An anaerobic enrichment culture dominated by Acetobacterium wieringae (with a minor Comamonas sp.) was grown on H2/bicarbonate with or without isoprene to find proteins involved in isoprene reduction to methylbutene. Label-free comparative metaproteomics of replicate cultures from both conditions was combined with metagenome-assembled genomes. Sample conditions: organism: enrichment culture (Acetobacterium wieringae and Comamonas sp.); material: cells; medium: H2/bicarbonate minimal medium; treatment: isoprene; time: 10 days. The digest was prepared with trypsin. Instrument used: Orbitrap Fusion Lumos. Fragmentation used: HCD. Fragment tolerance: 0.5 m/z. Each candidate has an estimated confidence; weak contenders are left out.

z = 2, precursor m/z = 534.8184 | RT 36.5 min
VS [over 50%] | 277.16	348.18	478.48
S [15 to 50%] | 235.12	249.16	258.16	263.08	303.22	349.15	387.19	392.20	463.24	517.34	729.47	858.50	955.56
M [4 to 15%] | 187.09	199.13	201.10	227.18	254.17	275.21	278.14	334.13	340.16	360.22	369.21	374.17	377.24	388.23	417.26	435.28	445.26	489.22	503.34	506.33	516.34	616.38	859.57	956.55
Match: LPELLDLQK, probability 99%
Calculated monoisotopic mass: 1067.6227 Da
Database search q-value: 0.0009
Precursor neutral mass: 1067.622 Da
Order taken from the database: Q8-K9
Labelled peaks: {"y2+": 275.21, "y3+": 388.23, "y4+": 503.34, "y5+": 616.38, "y6+": 729.47, "y7+": 858.50, "y8+": 955.56, "y8++": 478.48, "b3+": 340.16, "y2-NH3+": 258.16, "b4-H2O+": 435.28, "y7+ isotope": 859.57, "y8+ isotope": 956.55}